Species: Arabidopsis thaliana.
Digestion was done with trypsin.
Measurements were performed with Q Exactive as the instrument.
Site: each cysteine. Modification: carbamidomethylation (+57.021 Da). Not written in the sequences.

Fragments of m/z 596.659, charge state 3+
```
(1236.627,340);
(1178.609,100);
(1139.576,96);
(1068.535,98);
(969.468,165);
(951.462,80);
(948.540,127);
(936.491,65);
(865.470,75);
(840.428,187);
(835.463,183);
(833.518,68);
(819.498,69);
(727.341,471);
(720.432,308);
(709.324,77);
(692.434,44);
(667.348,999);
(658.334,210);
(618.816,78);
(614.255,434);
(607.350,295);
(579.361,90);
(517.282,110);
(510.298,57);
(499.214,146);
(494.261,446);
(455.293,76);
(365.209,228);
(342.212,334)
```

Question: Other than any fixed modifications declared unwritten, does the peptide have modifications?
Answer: No, there is none to report.

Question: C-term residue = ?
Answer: Histidine [H].

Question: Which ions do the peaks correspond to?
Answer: 614.255 y(5), 727.341 y(6), 840.428 y(7), 969.468 y(8), 1068.535 y(9), 1139.576 y(10), 1236.627 y(11), 618.816 y(11)²⁺, 667.348 y(12)²⁺, 455.293 b(4), 720.432 b(7), 819.498 b(8), 948.540 b(9), 709.324 y(6)-H2O, 951.462 y(8)-H2O, 658.334 y(12)-H2O²⁺, 692.434 a(7), 494.261 int PPAVE, 510.298 int PAVEI, 607.350 int PPAVEI

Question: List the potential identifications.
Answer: DIILPPAVEIIDNTQH
Confidence: 99%

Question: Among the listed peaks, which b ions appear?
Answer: b4, b7, b8 and b9.

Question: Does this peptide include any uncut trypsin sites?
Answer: There are none.

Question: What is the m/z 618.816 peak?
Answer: m/z 618.816 is due to y(11)²⁺, that is, the last 11 residues (PAVEIIDNTQH), charge 2+.